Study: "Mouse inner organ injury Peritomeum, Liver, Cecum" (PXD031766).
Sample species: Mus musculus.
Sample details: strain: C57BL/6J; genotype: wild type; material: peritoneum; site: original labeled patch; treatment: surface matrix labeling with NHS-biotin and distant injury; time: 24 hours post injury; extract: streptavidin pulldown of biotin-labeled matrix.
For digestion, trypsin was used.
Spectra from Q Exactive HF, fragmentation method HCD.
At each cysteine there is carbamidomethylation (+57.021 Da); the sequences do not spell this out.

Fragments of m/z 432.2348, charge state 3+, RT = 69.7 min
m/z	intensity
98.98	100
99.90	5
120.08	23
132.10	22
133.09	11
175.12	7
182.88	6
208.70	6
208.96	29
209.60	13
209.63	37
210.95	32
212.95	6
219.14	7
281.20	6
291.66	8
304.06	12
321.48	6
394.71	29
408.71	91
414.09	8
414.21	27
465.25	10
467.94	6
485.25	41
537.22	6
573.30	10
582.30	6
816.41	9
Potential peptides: {"RQEAPPHIFSI": 0.99}
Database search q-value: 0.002
Cleavage: one end was not made by the enzyme
Order taken from the database: R1-E3, P6-H7
Marked peaks: 132.10 -> y1+ +I, 219.14 -> y2+ +S, 414.21 -> b3+ +RQE, 485.25 -> b4+ +A, 582.30 -> b5+ +P, 291.66 -> b5++, 816.41 -> b7+ +PH, 408.71 -> b7++, 465.25 -> b8++ +I, 573.30 -> b10-H2O++, 120.08 -> F immonium